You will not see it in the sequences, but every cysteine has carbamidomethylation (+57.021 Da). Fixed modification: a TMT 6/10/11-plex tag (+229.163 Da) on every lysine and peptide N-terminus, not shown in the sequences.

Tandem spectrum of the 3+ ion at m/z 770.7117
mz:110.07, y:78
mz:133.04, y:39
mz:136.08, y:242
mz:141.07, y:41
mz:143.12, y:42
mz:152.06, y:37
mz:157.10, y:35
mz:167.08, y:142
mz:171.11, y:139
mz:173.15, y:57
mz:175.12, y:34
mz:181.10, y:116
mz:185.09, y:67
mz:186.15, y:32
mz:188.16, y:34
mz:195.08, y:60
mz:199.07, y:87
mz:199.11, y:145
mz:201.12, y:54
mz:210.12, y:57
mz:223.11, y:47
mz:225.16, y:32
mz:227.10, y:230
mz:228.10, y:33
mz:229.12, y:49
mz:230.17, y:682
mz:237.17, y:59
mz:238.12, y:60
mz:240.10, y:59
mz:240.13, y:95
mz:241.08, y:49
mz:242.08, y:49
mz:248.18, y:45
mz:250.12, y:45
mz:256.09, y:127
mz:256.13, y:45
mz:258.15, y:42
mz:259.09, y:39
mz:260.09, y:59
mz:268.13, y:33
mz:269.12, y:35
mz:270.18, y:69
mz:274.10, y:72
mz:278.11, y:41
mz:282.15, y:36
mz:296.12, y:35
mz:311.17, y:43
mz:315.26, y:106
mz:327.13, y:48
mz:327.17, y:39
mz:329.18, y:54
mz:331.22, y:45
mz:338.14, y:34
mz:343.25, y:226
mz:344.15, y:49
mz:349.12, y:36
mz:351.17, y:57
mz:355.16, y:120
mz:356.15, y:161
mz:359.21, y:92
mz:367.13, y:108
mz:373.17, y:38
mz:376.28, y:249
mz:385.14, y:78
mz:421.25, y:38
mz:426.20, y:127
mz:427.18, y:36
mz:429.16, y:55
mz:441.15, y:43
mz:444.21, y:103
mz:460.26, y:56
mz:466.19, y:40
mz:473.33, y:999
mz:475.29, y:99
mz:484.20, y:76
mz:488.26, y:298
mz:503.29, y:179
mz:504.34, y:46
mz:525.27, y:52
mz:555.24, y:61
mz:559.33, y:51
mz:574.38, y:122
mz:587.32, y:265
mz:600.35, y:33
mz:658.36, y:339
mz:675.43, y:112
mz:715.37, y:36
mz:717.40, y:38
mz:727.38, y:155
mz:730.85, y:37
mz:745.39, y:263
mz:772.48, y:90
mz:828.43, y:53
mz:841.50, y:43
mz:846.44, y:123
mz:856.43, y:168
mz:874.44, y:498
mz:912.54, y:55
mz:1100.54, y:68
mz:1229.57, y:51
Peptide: EEVASEPEEAAS(+79.97)PTTPK (0.99)
Modifications: phosphorylation on S12
Molecular formula: C90[13C]8H159N20[15N]2O39P
Calculated mass: 2309.1081 Da
Bond coverage: 13 of 16
Observed mass: 2309.113 Da
Residues whose order the peaks leave open: P7-E8, A10-S12
Marked peaks: 376.28 (y1 +K), 473.33 (y2 +P), 237.17 (y2 2+), 574.38 (y3 +T), 675.43 (y4 +T), 772.48 (y5 +P), 359.21 (b1 +E), 488.26 (b2 +E), 587.32 (b3 +V), 658.36 (b4 +A), 745.39 (b5 +S), 874.44 (b6 +E), 1100.54 (b8 +PE), 1229.57 (b9 +E), 841.50 (y6-H3PO4), 421.25 (y6-H3PO4 2+), 912.54 (y7-H3PO4), 727.38 (b5-H2O), 856.43 (b6-H2O), 331.22 (a1), 460.26 (a2), 559.33 (a3), 717.40 (a5), 846.44 (a6), 143.12 (VA-CO internal), 171.11 (VA internal), 181.10 (PT-H2O internal), 199.11 (PT internal), 201.12 (EV-CO internal), 227.10 (EP internal), 229.12 (EV internal), 240.13 (VAS-H2O internal), 241.08 (EE-H2O internal), 258.15 (VAS internal), 259.09 (EE internal), 338.14 (EPE-H2O internal), 356.15 (EPE internal), 427.18 (PEEA internal), 230.17 (intact tag)

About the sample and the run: The sample was sourced from Mus musculus. Conditions of this sample: strain: C57BL/6J; material: pancreatic islets.